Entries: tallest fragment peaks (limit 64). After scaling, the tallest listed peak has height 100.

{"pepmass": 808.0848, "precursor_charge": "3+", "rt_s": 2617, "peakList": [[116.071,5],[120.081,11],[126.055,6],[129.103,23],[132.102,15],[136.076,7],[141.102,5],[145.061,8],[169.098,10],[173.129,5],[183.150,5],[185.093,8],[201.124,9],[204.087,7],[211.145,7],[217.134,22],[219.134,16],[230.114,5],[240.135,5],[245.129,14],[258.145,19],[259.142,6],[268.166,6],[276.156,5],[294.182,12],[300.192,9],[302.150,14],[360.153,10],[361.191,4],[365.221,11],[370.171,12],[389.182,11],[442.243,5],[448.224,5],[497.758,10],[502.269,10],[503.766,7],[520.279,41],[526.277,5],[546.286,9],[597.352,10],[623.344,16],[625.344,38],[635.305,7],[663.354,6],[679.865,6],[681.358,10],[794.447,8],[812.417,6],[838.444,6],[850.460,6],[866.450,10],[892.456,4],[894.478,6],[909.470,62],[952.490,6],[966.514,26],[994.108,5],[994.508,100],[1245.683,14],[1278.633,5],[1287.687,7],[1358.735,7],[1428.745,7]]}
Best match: GSPRQVPSGQPPVASTQLDPFGSL
Reliability: near certain, 99%
Mods: none; Theoretical neutral mass: 2421.2288 Da; Error: +1.5 ppm; Explained intensity: 65%; Backbone bonds with an ion: 13 of 23; Species: Diaphorina citri; Observed mass: 2421.233 Da
Fragment ions:
ion	m/z
imm. F	120.08
y1	132.10
b2	145.06
internal SP	185.09
y2-H2O	201.12
internal PF-CO	217.13
y2	219.13
internal TQ	230.11
internal PF	245.13
y3-H2O	258.15
internal PVA	268.17
y3	276.16
internal PPV	294.18
internal PFG	302.15
internal DPF	360.15
internal PPVA	365.22
internal PSGQ	370.17
internal PFGS	389.18
b10++	497.76
y5-H2O	502.27
y5	520.28
b5	526.28
b11++	546.29
a6	597.35
b6	625.34
y6	635.31
b14++	679.87
b9	866.45
b18++	894.48
a10	966.51
b10	994.51
b13	1287.69
b14	1358.74
y14	1428.75

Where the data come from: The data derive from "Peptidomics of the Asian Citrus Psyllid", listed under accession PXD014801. Derived from Diaphorina citri. Take into account that no protease digestion was applied to these peptides. What were the spectra measured on? Orbitrap Fusion Lumos.